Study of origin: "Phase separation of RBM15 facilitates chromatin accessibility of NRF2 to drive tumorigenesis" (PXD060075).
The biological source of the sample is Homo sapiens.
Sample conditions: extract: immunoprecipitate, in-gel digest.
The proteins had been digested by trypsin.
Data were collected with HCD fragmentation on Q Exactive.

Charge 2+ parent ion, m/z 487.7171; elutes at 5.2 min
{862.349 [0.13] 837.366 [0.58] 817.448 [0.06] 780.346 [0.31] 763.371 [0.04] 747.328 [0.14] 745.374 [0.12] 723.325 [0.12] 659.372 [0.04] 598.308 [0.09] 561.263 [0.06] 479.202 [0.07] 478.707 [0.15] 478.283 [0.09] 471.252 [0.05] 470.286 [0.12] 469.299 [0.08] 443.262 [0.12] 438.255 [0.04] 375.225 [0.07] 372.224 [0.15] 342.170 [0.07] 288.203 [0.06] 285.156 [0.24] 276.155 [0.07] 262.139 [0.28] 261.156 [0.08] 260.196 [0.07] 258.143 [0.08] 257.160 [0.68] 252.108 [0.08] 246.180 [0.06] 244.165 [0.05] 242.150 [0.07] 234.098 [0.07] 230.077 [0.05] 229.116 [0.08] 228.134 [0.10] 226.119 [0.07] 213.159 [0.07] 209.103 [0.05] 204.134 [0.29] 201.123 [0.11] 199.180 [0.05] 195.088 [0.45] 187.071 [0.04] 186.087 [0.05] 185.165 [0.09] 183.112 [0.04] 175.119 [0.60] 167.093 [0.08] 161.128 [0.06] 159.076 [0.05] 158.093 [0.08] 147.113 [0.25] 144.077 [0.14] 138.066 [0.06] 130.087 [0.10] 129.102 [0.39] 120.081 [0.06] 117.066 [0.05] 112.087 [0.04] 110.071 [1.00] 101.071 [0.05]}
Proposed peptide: HGGPQYC(cam)R
ID confidence: 0.98
Not ruled out: none in contention
Calculated mass: 973.4188 Da
Share of listed intensity explained: 41%
Backbone bonds with an ion: 4 of 7
Protein's organism: Homo sapiens
Observed mass: 973.420 Da
Order not shown by the fragments: P4-C7
Annotated peaks:
101.071	Imm-Q
110.071	Imm-H
112.087	Imm-R-NH3
158.093	y1-NH3
167.093	a2
175.119	y1
195.088	b2
234.098	b3-H2O
252.108	b3
478.707	prec-H2O²⁺
479.202	prec-NH3²⁺
723.325	y5
780.346	y6
837.366	y7